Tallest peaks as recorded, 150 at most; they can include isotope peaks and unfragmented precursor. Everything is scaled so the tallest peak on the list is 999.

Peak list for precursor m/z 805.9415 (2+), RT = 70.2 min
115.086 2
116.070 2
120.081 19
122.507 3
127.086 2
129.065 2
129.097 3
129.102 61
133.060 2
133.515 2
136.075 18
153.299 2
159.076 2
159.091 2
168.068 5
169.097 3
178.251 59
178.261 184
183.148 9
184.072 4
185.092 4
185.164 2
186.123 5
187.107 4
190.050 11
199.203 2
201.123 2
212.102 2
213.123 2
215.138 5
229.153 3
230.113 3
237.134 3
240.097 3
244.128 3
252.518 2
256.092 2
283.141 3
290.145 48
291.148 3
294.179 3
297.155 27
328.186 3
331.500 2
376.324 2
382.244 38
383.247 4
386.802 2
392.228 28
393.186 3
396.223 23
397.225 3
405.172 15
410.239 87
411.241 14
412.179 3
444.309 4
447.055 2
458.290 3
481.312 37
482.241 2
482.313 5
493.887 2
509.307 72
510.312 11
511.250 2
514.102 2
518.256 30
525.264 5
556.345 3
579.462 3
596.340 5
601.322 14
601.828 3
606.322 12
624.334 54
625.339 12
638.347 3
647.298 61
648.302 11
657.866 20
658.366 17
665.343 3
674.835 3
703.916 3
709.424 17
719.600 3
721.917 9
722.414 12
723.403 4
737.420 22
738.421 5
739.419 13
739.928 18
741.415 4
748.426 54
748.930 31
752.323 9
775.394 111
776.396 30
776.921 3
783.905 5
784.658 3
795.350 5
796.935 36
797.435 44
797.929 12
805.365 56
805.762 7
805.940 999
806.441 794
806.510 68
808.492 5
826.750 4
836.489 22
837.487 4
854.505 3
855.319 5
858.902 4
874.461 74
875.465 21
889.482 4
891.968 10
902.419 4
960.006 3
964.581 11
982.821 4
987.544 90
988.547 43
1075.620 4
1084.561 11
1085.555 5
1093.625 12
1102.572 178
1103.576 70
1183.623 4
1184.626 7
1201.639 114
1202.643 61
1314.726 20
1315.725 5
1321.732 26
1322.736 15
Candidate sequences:
1) [Gln->pyro-Glu]-QGKIVDLVKELDRD (firm)
Modifications: cyclisation to pyroglutamate on the N-terminus | Monoisotopic mass: 1609.8675 Da | Precursor error: +0.6 ppm | Intensity explained: 81% | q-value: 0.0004 | Precursor neutral mass: 1609.868 Da | Stretches of unproven order: Q1-G2
Marked peaks: p(2+) = 805.940, p(2+) iso1 = 806.441, y9 = 1102.572, y10 = 1201.639, y6 = 775.394, y8 = 987.544, b4 = 410.239, y7 = 874.461, b5 = 509.307, y9 iso1 = 1103.576, y10 iso1 = 1202.643, y5 = 647.298, b6 = 624.334, y2 = 290.145, p-18(2+) iso1 = 797.435, y8 iso1 = 988.547, a4 = 382.244, a5 = 481.312, p-18(2+) = 796.935, y4 = 518.256, y6 iso1 = 776.396, b4-18 = 392.228, b3 = 297.155, b12 = 1321.732, b7 = 737.420, b8 = 836.489, y7 iso1 = 875.465, y11(2+) = 657.866, y11 = 1314.726, b13(2+) iso1 = 739.928, y11(2+) iso1 = 658.366, a7 = 709.424, b12 iso1 = 1322.736, y3 = 405.172, y10(2+) = 601.322, b4 iso1 = 411.241, b13(2+) = 739.419, b6-18 = 606.322, y12(2+) iso1 = 722.414, b6 iso1 = 625.339, b10 = 1093.625, y5 iso1 = 648.302, y9-18 = 1084.561, b5 iso1 = 510.312, b9 = 964.581, y12(2+) = 721.917, a6 = 596.340, a5 iso1 = 482.313, a8 = 808.492, y11 iso1 = 1315.725, y9-18 iso1 = 1085.555, b7 iso1 = 738.421, internal GK = 186.123, a4 iso1 = 383.247, b10-18 = 1075.620, b8 iso1 = 837.487, y13-18(2+) = 741.415, y10-18 = 1183.623, y10(2+) iso1 = 601.828, internal IVD = 328.186, y2 iso1 = 291.148

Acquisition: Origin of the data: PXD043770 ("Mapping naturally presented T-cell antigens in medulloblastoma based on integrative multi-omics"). Sample from Homo sapiens. Sample conditions: material: brain tumor tissue; clinical group: medulloblastoma; extract: HLA class II immunoprecipitation (Tü39 and L243). Take into account that no protease digestion was applied to these peptides. Fragmentation: HCD; instrument: Orbitrap Fusion Lumos.